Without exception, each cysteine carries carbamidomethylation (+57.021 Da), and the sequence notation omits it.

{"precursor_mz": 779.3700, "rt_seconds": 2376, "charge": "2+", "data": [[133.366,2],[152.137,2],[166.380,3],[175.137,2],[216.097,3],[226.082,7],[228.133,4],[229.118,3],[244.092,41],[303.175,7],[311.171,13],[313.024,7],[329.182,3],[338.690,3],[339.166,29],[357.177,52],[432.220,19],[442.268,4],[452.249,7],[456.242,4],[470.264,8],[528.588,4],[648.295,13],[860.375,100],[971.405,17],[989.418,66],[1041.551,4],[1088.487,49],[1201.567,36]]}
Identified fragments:
216.097 → a2
226.082 → b2-H2O
228.133 → internal-NI
229.118 → internal-VE
244.092 → b2
303.175 → y2
329.182 → a3
339.166 → b3-H2O
357.177 → b3
432.220 → y3
442.268 → a4
452.249 → b4-H2O
470.264 → b4
648.295 → y5
860.375 → y7
971.405 → y8-H2O
989.418 → y8
1088.487 → y9
1201.567 → y10
Rank 1: ENILVEPDTDEQR, confident
Modified residues: none; Chemical formula: C64H104N18O27; Monoisotopic mass: 1556.7318 Da; Mass error: -4.1 ppm; Matched intensity: 91%; Taxon: Homo sapiens; Observed mass: 1556.725 Da; Residues whose order the peaks leave open: E1-N2, P7-D8, T9-D10, Q12-R13

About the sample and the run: The sample under study is from Homo sapiens. Frag. method: HCD.